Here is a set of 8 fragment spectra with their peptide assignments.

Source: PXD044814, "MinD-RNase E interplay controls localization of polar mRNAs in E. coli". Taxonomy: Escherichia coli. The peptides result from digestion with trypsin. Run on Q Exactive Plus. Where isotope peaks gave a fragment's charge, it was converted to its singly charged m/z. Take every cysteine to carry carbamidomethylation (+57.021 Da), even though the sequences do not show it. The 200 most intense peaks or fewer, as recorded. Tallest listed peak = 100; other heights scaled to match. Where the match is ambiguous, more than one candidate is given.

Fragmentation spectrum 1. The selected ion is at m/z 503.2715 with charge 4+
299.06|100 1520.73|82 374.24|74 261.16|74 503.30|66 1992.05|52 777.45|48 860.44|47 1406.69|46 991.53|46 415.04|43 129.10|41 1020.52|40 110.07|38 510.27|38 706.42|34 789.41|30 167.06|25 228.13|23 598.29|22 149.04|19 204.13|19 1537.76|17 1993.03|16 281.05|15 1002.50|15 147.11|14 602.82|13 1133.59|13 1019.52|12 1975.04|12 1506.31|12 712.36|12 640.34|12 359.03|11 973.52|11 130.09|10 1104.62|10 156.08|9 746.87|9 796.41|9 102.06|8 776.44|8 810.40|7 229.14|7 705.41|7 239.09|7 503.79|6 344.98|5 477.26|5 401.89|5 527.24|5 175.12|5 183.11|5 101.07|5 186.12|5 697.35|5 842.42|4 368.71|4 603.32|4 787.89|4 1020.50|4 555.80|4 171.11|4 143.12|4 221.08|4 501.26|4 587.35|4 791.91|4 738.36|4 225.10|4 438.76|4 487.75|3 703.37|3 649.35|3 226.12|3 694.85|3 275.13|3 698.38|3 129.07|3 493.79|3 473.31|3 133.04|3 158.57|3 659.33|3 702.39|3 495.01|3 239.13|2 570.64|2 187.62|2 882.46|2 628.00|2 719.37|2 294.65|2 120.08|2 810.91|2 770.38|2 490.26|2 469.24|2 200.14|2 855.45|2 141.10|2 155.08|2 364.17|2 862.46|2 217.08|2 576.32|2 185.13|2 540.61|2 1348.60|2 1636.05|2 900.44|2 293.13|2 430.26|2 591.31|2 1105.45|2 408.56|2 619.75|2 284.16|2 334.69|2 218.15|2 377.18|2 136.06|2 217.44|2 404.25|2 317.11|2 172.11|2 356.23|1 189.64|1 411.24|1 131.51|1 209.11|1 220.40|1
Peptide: QATKGEVVSHIASDNVLGGK
Posterior probability: 99%
Chemical formula: C85H144N26O30 | Monoisotopic mass: 2009.0542 Da
Ion assignments: {"147.11": "y1", "204.13": "y2", "261.16": "y3", "374.24": "y4", "187.62": "y4^2", "473.31": "y5", "587.35": "y6", "702.39": "y7", "789.41": "y8", "860.44": "y9", "973.52": "y10", "555.80": "y11^2", "698.38": "y14^2", "570.64": "y17^3", "628.00": "y19^3", "712.36": "b14^2", "1537.76": "b15", "129.10": "y1-H2O", "130.09": "y1-NH3", "186.12": "y2-H2O", "356.23": "y4-H2O", "842.42": "y9-H2O", "640.34": "y13-NH3^2", "411.24": "b4-H2O", "469.24": "b5-NH3", "598.29": "b6-NH3", "697.35": "b7-NH3", "796.41": "b8-NH3", "882.46": "b9-H2O", "1019.52": "b10-H2O", "1020.52": "b10-NH3", "510.27": "b10-H2O^2", "1133.59": "b11-NH3", "602.82": "b12-NH3^2", "1406.69": "b14-NH3", "1520.73": "b15-NH3", "810.40": "b16-NH3^2", "101.07": "a1", "172.11": "a2", "143.12": "int LG-CO", "171.11": "int LG", "185.13": "int IA", "225.10": "int SH", "228.13": "int LGG", "317.11": "int SDN", "102.06": "Imm-E", "110.07": "Imm-H", "229.14": "int LGG 13C", "603.32": "b12-NH3^2 13C", "810.91": "b16-NH3^2 13C"}

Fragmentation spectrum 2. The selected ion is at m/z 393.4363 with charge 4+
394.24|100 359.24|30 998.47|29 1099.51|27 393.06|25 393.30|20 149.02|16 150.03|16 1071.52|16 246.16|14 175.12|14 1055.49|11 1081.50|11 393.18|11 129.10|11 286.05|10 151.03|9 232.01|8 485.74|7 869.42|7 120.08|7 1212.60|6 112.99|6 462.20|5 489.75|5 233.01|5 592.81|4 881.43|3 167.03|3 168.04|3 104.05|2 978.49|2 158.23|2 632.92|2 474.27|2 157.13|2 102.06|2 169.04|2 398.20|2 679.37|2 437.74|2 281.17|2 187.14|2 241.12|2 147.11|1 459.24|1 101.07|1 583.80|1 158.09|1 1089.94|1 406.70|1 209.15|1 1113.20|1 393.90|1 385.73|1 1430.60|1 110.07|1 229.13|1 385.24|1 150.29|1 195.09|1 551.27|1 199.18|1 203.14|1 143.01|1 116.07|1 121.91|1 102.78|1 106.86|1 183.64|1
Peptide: M(+15.99)KGEMPSDFDAKAK
Posterior probability: 85%
Chemical formula: C66H107N17O23S2 | Monoisotopic mass: 1569.7167 Da
Ion assignments: {"147.11": "y1", "209.15": "y4^2", "679.37": "y6", "881.43": "y8", "978.49": "y9", "489.75": "y9^2", "462.20": "b4", "129.10": "y1-H2O", "398.20": "b4-CH4SO", "102.06": "Imm-E", "104.05": "Imm-M", "120.08": "Imm-F"}

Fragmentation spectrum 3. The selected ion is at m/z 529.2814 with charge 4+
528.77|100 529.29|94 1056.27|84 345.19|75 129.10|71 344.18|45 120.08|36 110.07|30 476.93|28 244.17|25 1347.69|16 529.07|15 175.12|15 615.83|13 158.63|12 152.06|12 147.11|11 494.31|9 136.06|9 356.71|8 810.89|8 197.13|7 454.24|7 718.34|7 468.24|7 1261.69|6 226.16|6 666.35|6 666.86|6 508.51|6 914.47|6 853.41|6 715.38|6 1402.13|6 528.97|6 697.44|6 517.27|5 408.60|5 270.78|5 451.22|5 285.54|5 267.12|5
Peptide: SKTHLTEQKFSDFALHPK
Posterior probability: 90%
Chemical formula: C96H148N26O28 | Monoisotopic mass: 2113.0956 Da
Ion assignments: {"147.11": "y1", "244.17": "y2", "494.31": "y4", "356.71": "y6^2", "914.47": "y8", "454.24": "b4", "468.24": "b12^3", "517.27": "b13^3", "810.89": "b14^2", "129.10": "y1-H2O", "226.16": "y2-H2O", "344.18": "int LTE", "110.07": "Imm-H", "120.08": "Imm-F"}

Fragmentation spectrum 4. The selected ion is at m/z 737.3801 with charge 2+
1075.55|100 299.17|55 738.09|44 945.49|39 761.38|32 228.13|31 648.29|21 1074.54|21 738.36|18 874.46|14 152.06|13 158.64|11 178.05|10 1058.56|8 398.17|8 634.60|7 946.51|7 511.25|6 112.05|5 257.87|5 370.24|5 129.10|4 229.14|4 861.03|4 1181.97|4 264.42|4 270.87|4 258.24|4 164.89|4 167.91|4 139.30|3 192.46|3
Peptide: EGQTLAIIGENGSGK
Posterior probability: 90%
Chemical formula: C61H104N18O24 | Monoisotopic mass: 1472.7471 Da
Ion assignments: {"648.29": "y7", "761.38": "y8", "874.46": "y9", "945.49": "y10", "129.10": "y1-H2O", "398.17": "b4-H2O", "511.25": "b5-H2O"}

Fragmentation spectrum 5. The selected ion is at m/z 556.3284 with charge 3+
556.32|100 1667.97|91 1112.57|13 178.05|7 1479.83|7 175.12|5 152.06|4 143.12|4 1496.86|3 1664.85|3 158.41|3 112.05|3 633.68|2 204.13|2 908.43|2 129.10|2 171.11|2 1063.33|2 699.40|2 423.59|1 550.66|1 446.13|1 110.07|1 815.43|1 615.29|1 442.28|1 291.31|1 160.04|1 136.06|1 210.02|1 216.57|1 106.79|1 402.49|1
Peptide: AVVESIQRVSRPGLR
Posterior probability: 90%
Chemical formula: C71H127N25O21 | Monoisotopic mass: 1665.9638 Da
Ion assignments: {"175.12": "y1", "442.28": "y4", "699.40": "y12^2", "1496.86": "y13", "171.11": "b2", "1479.83": "y13-NH3", "143.12": "a2", "550.66": "prec-NH3^3"}

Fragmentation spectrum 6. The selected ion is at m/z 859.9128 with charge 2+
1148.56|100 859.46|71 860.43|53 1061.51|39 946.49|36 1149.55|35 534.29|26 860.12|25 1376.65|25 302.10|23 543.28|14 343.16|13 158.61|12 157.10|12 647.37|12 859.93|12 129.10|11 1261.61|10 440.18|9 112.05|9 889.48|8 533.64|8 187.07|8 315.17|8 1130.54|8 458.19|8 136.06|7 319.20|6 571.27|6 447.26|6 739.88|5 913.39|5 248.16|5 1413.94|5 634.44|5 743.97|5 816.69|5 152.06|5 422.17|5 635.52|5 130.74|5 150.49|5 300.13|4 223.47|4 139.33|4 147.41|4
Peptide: GVGEDISDGGNAISGAATK
Posterior probability: 99%
Chemical formula: C69H115N21O30 | Monoisotopic mass: 1717.8119 Da
Ion assignments: {"248.16": "y2", "319.20": "y3", "447.26": "y5", "534.29": "y6", "647.37": "y7", "889.48": "y10", "946.49": "y11", "1061.51": "y12", "1148.56": "y13", "1376.65": "y15", "157.10": "b2", "343.16": "b4", "458.19": "b5", "571.27": "b6", "1130.54": "y13-H2O", "440.18": "b5-H2O", "129.10": "a2", "315.17": "a4", "543.28": "a6", "187.07": "int GE", "300.13": "int GGNA", "302.10": "int GED"}

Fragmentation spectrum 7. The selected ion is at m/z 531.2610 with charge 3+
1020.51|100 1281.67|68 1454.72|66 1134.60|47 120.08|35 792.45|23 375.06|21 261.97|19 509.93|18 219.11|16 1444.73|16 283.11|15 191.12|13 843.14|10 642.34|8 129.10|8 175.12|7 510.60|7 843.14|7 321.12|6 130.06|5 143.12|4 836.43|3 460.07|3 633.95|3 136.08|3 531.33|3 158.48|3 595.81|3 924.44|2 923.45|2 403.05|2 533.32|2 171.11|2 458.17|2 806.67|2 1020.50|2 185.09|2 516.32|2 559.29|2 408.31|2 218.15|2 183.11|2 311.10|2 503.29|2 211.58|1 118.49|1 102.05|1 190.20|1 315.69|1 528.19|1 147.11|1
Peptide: M(+15.99)YFLNDLNFSRR
Posterior probability: 90%
Chemical formula: C71H106N20O20S | Monoisotopic mass: 1590.7613 Da
Ion assignments: {"175.12": "y1", "792.45": "y6", "1134.60": "y9", "1281.67": "y10", "1444.73": "y11", "311.10": "b2", "458.17": "b3", "559.29": "y9-NH3^2", "283.11": "a2", "509.93": "prec-CH4SO^3", "120.08": "Imm-F", "136.08": "Imm-Y"}

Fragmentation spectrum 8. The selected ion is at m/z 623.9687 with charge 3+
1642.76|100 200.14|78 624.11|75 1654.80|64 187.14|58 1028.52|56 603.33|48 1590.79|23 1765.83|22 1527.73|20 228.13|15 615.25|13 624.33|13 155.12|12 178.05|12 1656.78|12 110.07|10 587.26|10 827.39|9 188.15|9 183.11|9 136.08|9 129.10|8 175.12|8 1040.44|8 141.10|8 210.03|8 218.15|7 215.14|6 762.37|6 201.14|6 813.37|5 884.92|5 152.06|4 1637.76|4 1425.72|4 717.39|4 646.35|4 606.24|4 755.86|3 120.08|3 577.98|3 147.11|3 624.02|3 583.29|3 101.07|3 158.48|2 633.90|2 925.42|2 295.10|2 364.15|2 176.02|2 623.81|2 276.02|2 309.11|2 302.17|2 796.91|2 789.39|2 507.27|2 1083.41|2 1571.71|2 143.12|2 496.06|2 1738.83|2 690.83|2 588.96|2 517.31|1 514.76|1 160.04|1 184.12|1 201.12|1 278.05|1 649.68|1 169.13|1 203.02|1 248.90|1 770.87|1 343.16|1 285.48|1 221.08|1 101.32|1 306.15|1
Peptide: NIDFTNHPAAADPVTMR
Posterior probability: 99%
Chemical formula: C80H124N24O26S | Monoisotopic mass: 1868.8839 Da
Ion assignments: {"175.12": "y1", "306.15": "y2", "603.33": "y5", "302.17": "y5^2", "789.39": "y7", "1028.52": "y10", "514.76": "y10^2", "583.29": "y11^2", "690.83": "y13^2", "1527.73": "y14", "1642.76": "y15", "228.13": "b2", "343.16": "b3", "755.86": "y14-NH3^2", "813.37": "y15-NH3^2", "1738.83": "y16-NH3", "200.14": "a2", "183.11": "int VT-H2O", "201.12": "int VT", "110.07": "Imm-H", "120.08": "Imm-F", "184.12": "int VT-H2O 13C", "201.14": "a2 13C"}